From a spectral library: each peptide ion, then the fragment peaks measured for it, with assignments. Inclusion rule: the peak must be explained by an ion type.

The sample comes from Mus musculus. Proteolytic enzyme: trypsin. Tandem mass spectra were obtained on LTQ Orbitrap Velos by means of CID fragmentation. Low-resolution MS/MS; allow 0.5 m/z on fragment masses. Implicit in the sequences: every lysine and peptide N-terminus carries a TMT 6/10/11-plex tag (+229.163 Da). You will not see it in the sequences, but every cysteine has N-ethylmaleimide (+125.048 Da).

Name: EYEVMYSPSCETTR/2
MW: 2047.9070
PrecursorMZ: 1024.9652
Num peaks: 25
359.2 27 b1
522.3 19 b2
651.4 100 b3
652.3 14 b3 13C
750.4 83 b4
751.3 18 b4 13C
881.4 75 b5
882.4 23 b5 13C
918.4 65 y7
1005.4 62 y8
1006.4 23 y8 13C
1016.1 24 parent-H2O++
1044.4 47 b6
1113.5 17 b7-H2O
1131.5 63 b7
1132.5 14 b7 13C
1168.4 66 y9
1169.5 23 y9 13C
1299.5 98 y10
1300.5 29 y10 13C
1398.5 65 y11
1399.6 19 y11 13C
1527.6 33 y12
1672.7 19 b11
1690.7 37 y13
Estimated confidence: 99%

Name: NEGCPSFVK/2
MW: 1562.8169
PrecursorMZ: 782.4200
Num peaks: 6
344.3 52 b1
376.3 82 y1
473.2 62 b2
730.3 39 a4
758.4 70 b4
806.6 100 y5
Estimated confidence: 95%

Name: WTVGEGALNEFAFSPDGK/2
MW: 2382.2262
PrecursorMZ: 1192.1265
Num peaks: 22
433.3 100 y2
434.4 35 y2 13C
616.4 32 b3
645.4 63 y4
646.3 32 y4 13C
732.5 47 y5
733.6 29 y5 13C
802.5 53 b5
879.4 48 y6
930.5 36 b7
950.5 26 y7
1043.6 27 b8
1097.6 30 y8
1157.5 27 b9
1183.5 40 parent-H2O++
1286.7 35 b10
1340.6 29 y10
1453.6 26 y11
1504.8 28 b12
1581.7 33 y13
1651.7 30 b13
1767.7 35 y15
Estimated confidence: 99%